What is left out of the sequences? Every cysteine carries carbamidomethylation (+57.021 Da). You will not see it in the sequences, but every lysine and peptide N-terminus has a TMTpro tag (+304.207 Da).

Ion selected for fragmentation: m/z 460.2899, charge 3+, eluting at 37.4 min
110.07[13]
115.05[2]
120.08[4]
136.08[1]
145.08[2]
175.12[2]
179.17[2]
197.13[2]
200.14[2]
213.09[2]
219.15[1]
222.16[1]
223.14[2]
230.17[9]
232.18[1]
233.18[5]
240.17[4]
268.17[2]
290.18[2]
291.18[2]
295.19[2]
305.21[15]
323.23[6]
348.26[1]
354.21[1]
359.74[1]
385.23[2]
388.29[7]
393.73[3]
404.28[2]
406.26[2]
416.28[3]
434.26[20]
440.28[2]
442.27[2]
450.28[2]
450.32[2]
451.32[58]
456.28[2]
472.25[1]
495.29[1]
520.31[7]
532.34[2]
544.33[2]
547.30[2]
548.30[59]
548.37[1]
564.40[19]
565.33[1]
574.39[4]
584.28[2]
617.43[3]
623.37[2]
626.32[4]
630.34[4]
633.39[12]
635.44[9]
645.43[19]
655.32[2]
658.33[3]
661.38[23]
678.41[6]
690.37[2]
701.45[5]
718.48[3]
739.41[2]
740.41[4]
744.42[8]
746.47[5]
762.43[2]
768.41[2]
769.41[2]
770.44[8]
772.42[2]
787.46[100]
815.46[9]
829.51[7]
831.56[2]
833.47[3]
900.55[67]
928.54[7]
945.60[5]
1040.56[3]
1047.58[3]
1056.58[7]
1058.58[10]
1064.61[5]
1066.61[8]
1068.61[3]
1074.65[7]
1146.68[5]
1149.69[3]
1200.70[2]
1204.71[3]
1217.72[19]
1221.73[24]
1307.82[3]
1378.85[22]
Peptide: NEPIGLK [possible, 55%]
Observed mass: 1377.848 Da
Identified fragments: internal PIG 268.17, cleaved tag 305.21, y5²⁺ 416.28, y1 451.32, a2 520.31, b2 548.30, y2 564.40, a5 787.46, b5 815.46, y5 831.56, a6 900.55, b6 928.54, p 1378.85

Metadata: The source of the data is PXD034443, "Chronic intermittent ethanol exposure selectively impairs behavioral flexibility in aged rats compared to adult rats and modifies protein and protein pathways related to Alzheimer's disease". The specimen is from Rattus norvegicus. The sample: material: hippocampus; time: aged (70 weeks old at start); tmt mix: ethanol gavage and water gavage rats; fraction: 10. Peptides were produced with trypsin as the protease. Data acquired on Q Exactive HF.